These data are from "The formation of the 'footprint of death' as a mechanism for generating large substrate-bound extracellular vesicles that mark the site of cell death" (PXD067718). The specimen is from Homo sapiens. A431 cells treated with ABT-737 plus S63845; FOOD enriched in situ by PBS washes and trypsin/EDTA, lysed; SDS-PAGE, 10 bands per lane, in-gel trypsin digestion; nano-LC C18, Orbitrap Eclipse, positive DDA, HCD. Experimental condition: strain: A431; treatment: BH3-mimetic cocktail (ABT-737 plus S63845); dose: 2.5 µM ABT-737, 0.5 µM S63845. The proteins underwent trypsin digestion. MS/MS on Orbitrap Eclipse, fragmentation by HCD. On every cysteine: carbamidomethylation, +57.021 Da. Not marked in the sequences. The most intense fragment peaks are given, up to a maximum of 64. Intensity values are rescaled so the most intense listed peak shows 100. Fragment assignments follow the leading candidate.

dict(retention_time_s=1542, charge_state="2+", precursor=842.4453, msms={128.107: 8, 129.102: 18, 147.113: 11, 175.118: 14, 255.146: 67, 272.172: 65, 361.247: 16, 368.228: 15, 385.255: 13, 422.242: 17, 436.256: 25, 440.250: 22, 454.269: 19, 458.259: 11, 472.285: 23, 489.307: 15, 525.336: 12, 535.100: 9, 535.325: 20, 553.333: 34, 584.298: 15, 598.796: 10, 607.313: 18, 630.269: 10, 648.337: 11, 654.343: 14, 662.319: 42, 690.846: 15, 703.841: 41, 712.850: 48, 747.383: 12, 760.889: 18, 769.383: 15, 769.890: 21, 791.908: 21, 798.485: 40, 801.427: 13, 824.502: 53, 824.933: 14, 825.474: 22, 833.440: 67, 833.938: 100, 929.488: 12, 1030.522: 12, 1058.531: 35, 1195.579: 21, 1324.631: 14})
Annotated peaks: 147.11 is y1+ +K | 361.25 is y3+ +TL | 489.31 is y4+ +Q | 1030.52 is y8+ | 801.43 is b6+ | 929.49 is b7+ +Q | 1058.53 is b8+ +E | 1195.58 is b9+ +H | 662.32 is b10++ +Q | 712.85 is b11++ +T | 769.38 is b12++ +L | 129.10 is y1-H2O+ | 472.29 is y4-NH3+ | 703.84 is b11-H2O++ | 760.89 is b12-NH3++ | 128.11 is a1+ | 833.44 is p-H2O++ | 833.94 is p-NH3++ | 769.89 is b12++ iso1
Leading candidate: (+42.01)-LRENVFQEHQTLK
Confidence: toss-up